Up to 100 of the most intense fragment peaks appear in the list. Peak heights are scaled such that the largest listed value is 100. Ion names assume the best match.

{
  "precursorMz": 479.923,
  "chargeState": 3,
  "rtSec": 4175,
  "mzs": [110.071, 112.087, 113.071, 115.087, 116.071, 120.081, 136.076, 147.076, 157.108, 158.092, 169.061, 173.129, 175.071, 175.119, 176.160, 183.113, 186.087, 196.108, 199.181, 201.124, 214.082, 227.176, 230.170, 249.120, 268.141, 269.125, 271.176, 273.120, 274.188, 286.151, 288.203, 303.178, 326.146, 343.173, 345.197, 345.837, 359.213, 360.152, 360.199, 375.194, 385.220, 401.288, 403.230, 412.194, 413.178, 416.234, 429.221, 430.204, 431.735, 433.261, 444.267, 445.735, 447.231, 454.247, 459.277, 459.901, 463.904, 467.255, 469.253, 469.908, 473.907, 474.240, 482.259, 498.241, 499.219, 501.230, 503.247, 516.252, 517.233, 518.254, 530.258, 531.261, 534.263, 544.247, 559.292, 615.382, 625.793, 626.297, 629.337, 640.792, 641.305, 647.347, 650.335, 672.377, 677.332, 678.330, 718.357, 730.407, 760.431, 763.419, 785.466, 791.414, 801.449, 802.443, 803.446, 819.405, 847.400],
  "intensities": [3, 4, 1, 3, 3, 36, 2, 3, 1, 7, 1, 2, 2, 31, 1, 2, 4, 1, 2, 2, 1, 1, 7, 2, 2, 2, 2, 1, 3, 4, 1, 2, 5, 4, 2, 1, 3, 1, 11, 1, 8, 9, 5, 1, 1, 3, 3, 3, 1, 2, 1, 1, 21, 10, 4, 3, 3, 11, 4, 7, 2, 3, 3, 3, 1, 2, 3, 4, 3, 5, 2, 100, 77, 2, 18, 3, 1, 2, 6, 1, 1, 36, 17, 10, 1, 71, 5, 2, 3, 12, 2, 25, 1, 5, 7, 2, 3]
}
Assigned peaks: 175.119 -> y(1); 303.178 -> y(2); 360.199 -> y(3); 447.231 -> y(4); 534.263 -> y(5); 647.347 -> y(6); 760.431 -> y(7); 359.213 -> b(1); 416.234 -> b(2); 531.261 -> b(3); 678.330 -> b(4); 791.414 -> b(5); 157.108 -> y(1)-H2O; 158.092 -> y(1)-NH3; 286.151 -> y(2)-NH3; 343.173 -> y(3)-NH3; 429.221 -> y(4)-H2O; 430.204 -> y(4)-NH3; 516.252 -> y(5)-H2O; 517.233 -> y(5)-NH3; 629.337 -> y(6)-H2O; 650.335 -> a(4); 763.419 -> a(5); 147.076 -> int(SS-CO); 173.129 -> int(LS-CO); 175.071 -> int(SS); 183.113 -> int(LS-H2O); 186.087 -> int(GQ); 199.181 -> int(LL-CO); 201.124 -> int(LS); 227.176 -> int(LL); 273.120 -> int(SGQ); 360.152 -> int(SSGQ); 112.087 -> immonium R-NH3; 120.081 -> immonium F; 230.170 -> cleaved tag
Possible sequences:
#1 (tmt)-EGDFLLSSGQR | firm
Formula: C59[13C]4H101N16[15N]O21; Monoisotopic mass: 1436.7462 Da; Backbone bonds with an ion: 10 of 10; Order not fixed by the main ion series: none

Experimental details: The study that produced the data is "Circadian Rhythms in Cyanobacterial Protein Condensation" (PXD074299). The sample comes from Synechococcus elongatus PCC 7942 = FACHB-805. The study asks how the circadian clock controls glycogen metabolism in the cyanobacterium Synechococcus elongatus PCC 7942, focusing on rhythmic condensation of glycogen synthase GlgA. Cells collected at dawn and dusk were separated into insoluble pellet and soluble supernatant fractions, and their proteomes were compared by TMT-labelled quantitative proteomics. Peptides were produced with trypsin as the protease. Note that the data were acquired on Orbitrap Fusion Lumos with HCD fragmentation.